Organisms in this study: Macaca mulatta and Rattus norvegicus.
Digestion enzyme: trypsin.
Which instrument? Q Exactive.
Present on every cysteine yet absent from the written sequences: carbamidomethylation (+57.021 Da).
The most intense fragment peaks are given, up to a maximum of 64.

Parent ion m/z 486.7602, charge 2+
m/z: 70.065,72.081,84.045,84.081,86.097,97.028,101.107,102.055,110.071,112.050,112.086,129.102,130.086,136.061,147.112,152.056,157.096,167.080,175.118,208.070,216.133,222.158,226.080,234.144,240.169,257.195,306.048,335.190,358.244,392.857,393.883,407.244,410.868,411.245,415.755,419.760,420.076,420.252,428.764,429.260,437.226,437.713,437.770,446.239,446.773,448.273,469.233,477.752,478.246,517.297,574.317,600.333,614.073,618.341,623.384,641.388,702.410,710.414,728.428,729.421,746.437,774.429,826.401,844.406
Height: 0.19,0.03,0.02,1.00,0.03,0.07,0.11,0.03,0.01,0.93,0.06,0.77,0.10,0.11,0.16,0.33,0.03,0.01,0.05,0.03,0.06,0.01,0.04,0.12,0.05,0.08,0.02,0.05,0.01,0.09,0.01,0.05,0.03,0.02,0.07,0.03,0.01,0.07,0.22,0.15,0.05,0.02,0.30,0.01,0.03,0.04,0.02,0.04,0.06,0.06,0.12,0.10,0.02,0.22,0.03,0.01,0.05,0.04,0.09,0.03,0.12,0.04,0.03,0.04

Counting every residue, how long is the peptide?
8 residues in total.

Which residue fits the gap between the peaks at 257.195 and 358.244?
With a residue mass of 101.048, threonine (T) matches the gap of 101.049.

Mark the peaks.
imm K-NH3 = 84.081, imm L/I = 86.097, a1 = 101.107, y1-H2O = 129.102, y1-NH3 = 130.086, y1 = 147.112, y2-H2O = 216.133, y2 = 234.144, b2-NH3 = 240.169, b2 = 257.195, y3 = 335.190, b3 = 358.244, parent-H3PO4^2 = 437.770, y4 = 448.273, parent-H2O^2 = 477.752, parent-NH3^2 = 478.246, y5-H3PO4 = 517.297, y6-H3PO4 = 618.341, b6-H3PO4 = 641.388, b7-H3PO4 = 728.428, y7-H3PO4 = 746.437, b7 = 826.401, y7 = 844.406

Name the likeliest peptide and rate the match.
KKTS(ph)LTSK
Confidence: almost certain
Other candidates: none

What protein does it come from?
Ubiquitin associated protein 2-like (Ubap2l, A0A8I5ZUK2, Rattus norvegicus), residues 526 to 533 (shared; other genes: 1).

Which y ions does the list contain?
y1, y2, y3, y4 and y7.

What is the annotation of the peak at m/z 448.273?
m/z 448.273, ion y4, the last 4 residues (LTSK), charge 1+.

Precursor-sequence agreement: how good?
Calculated m/z 486.7599 implies an error of +0.6 ppm.